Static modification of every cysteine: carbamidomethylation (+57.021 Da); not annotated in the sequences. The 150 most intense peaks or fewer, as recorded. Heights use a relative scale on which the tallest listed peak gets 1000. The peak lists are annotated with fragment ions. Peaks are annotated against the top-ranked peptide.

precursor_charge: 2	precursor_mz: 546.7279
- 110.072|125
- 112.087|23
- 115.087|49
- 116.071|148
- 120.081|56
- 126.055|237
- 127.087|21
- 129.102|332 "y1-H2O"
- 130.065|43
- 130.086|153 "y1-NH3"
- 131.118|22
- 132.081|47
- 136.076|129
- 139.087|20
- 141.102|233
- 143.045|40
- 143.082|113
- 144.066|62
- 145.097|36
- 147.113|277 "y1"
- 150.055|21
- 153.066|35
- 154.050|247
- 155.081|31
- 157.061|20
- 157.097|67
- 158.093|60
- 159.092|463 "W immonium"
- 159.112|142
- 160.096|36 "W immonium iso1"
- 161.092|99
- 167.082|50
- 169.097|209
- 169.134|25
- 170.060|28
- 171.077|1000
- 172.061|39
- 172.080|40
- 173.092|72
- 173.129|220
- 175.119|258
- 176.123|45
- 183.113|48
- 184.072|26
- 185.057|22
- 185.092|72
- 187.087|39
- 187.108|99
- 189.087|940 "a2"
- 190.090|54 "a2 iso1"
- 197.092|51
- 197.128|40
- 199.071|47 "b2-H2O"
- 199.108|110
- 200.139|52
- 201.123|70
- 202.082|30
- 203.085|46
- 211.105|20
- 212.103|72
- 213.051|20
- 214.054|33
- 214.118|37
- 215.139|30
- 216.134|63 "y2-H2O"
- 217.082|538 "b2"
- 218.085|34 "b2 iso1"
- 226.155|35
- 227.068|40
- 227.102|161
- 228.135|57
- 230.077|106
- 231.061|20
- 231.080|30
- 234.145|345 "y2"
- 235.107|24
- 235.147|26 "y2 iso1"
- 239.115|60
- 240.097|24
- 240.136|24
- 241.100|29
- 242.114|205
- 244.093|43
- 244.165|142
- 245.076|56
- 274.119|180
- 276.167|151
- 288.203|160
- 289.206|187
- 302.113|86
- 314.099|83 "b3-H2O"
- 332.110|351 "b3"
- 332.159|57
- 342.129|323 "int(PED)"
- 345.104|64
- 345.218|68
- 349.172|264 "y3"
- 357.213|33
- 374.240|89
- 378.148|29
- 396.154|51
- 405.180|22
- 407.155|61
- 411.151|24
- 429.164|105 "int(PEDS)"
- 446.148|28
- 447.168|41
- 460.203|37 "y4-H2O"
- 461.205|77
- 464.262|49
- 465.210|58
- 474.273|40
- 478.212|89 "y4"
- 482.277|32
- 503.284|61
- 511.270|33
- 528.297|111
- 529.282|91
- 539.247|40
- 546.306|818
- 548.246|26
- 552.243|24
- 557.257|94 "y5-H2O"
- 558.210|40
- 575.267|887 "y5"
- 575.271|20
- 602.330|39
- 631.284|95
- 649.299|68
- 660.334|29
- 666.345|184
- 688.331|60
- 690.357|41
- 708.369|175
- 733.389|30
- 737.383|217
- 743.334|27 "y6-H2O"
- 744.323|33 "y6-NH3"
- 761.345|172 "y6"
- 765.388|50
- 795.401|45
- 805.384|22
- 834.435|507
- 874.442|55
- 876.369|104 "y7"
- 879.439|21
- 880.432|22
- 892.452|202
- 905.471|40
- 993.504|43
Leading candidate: SEDWPEDSK
Estimated confidence: 99%
Also possible: nothing close
Molecular formula: C46H65N11O20
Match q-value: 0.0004
Measured neutral mass: 1091.441 Da
Order not shown by the fragments: S1-E2

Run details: Species listed for the study: Spodoptera frugiperda and Trichoplusia ni. Recorded for this sample: strain: Sf21; material: cells; extract: tryptic peptides, high pH reversed-phase prefractionated; method: MaxQuant Andromeda peak list, HCD FTMS. The peptides result from digestion with trypsin. Fragment m/z values are singly charged equivalents where a charge could be assigned, and as recorded otherwise.